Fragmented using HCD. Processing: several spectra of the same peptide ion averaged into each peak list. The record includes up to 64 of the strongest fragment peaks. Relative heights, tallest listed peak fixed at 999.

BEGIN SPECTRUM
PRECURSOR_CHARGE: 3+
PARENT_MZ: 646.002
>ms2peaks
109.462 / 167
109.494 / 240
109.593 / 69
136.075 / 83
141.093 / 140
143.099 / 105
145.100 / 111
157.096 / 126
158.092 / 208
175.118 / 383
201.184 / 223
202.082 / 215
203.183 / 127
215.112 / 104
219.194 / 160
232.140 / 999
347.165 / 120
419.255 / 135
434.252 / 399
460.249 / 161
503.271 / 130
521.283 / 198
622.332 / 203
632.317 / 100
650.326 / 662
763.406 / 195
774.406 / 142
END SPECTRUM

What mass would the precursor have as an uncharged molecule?
(m/z − 1.00728) × 3 = 1934.984 Da.

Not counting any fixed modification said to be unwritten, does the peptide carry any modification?
Yes. On the peptide: an iTRAQ 8-plex tag on the N-terminus.

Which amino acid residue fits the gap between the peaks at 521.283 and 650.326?
The interval measures 129.043 and matches glutamate (E), residue mass 129.043.

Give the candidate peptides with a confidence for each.
  (itraq8)-ESELTPSNSNILDGR (very strong, 99%)

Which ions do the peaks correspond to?
y1-NH3 (158.092), y1 (175.118), int SN (202.082), y2-NH3 (215.112), y2 (232.140), y3 (347.165), b1 (434.252), y4 (460.249), b2-H2O (503.271), b2 (521.283), a3 (622.332), b3-H2O (632.317), b3 (650.326), b4 (763.406), y7 (774.406)

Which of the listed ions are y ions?
y1, y2, y3, y4 and y7.

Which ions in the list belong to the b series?
b1, b2, b3 and b4.

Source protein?
Peptidyl-prolyl cis-trans isomerase CYP38, chloroplastic (CYP38, Q9SSA5), residues 379 to 393.